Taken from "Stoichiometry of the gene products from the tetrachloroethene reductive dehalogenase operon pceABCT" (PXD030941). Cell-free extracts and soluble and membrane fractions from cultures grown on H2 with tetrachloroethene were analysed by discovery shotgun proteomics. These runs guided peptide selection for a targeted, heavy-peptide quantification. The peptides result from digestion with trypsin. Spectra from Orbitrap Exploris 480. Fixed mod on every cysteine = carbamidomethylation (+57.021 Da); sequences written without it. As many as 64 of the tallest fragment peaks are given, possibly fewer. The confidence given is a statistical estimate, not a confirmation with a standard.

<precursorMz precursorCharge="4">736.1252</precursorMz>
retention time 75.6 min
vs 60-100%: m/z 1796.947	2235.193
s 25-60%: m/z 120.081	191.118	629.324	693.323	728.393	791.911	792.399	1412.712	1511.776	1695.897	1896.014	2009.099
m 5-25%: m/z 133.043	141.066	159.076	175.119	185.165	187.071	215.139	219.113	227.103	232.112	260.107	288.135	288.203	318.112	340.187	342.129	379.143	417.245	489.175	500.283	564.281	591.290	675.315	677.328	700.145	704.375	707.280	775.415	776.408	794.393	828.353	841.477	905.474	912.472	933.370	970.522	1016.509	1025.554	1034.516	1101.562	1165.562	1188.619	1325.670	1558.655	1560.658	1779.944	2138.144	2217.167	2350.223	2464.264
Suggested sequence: AFCVNDPELVTLAVSHYLHALNMQAK [high, 99%]
Elemental formula: C131H205N35O38S2; Calculated monoisotopic mass: 2940.4626 Da; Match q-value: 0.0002; Neutral mass: 2940.472 Da; Termini: one end was not made by the enzyme; Stretches of unproven order: A1-F2, N22-K26
Peak assignments: y5+ = 591.290, y6+ = 704.375, y7+ = 775.415, y8+ = 912.472, y9+ = 1025.554, y10+ = 1188.619, y11+ = 1325.670, y12+ = 1412.712, y13+ = 1511.776, y14++ = 791.911, y15+ = 1695.897, y16+ = 1796.947, y17+ = 1896.014, y18+ = 2009.099, y19+ = 2138.144, y20+ = 2235.193, y21+ = 2350.223, y22+ = 2464.264, b2+ = 219.113, b3+ = 379.143, b6+ = 707.280, b8+ = 933.370, y20-H2O+ = 2217.167, a2+ = 191.118, internal TL = 215.139, internal PE = 227.103, internal CV-CO = 232.112, internal CV = 260.107, internal PEL = 340.187, internal DPE = 342.129, internal CVND = 489.175, imm. F = 120.081, imm. C(cam) = 133.043